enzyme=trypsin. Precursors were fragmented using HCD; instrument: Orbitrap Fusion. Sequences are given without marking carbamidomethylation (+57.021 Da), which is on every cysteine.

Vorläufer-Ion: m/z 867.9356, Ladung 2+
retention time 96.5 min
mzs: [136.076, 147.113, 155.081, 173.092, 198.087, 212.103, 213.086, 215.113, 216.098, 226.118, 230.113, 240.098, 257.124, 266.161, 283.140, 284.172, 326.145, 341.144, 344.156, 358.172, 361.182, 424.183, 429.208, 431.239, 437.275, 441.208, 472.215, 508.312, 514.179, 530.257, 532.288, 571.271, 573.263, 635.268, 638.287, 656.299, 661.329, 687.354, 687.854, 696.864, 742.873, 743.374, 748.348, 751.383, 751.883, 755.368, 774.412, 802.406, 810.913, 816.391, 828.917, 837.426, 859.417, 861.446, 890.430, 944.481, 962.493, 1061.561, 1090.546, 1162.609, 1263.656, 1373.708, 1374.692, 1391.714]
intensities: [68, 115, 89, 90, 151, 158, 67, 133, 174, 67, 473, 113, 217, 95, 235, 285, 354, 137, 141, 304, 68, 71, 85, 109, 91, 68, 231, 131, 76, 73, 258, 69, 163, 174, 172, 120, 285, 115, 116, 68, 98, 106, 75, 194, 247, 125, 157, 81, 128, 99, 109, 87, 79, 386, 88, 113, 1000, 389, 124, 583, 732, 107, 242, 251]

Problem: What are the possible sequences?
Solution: (carb)-ATQQTTVTSIETFHK (90%)

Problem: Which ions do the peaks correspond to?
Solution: y(1)+ = 147.113 | b(2)-H2O+ = 198.087 | int TQ-H2O = 212.103 | b(2)+ = 216.098 | int TQ = 230.113 | int QQ = 257.124 | y(2)-H2O+ = 266.161 | y(2)+ = 284.172 | b(3)-H2O+ = 326.145 | b(3)+ = 344.156 | int TQQ = 358.172 | y(3)+ = 431.239 | b(4)+ = 472.215 | y(4)+ = 532.288 | b(5)+ = 573.263 | b(6)-H2O+ = 656.299 | y(5)+ = 661.329 | y(12)-H2O++ = 687.354 | y(12)-NH3++ = 687.854 | y(13)-H2O++ = 751.383 | y(13)-NH3++ = 751.883 | b(7)-H2O+ = 755.368 | y(6)+ = 774.412 | y(14)-NH3++ = 802.406 | y(14)++ = 810.913 | p-NH3++ = 859.417 | y(7)+ = 861.446 | y(8)-H2O+ = 944.481 | y(8)+ = 962.493 | y(9)+ = 1061.561 | y(10)+ = 1162.609 | y(11)+ = 1263.656 | y(12)-H2O+ = 1373.708 | y(12)-NH3+ = 1374.692 | y(12)+ = 1391.714

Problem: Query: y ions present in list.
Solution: y1, y2, y3, y4, y5, y6, y7, y8, y9, y10, y11, y12 and y14.

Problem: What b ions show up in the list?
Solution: b2, b3, b4 and b5.